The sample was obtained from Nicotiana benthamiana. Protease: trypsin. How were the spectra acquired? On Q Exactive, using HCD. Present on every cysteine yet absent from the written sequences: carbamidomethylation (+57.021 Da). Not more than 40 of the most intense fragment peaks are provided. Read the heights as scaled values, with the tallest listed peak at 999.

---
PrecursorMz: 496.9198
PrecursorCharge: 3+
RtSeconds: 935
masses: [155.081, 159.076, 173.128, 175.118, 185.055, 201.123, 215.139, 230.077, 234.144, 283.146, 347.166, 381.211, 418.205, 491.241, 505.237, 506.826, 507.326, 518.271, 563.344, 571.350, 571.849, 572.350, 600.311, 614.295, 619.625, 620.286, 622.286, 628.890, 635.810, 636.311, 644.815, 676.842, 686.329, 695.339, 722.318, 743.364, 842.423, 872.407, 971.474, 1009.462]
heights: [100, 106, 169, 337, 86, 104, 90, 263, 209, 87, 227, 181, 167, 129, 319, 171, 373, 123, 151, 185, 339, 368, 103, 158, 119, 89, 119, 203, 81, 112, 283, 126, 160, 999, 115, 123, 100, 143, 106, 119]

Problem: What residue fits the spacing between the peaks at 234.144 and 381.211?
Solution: The two peaks differ by 147.067; this matches phenylalanine (F), residue mass 147.068.

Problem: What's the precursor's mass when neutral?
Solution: M = (m/z − 1.00728) × 3 = 1487.738 Da.

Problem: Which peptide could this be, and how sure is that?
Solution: VTQRDLEEHFSK, probability 99%

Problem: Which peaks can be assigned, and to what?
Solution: 173.128 [a2], 201.123 [b2], 234.144 [y2], 381.211 [y3], 491.241 [precursor-NH3+++], 518.271 [y4], 600.311 [b5], 635.810 [y10-H2O++], 636.311 [y10-H2O++ 13C], 644.815 [y10++], 686.329 [y11-H2O++], 695.339 [y11++], 872.407 [y7-NH3], 971.474 [b8]

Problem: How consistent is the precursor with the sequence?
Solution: The calculated m/z equals 496.9196; accordingly, the error equals +0.5 ppm.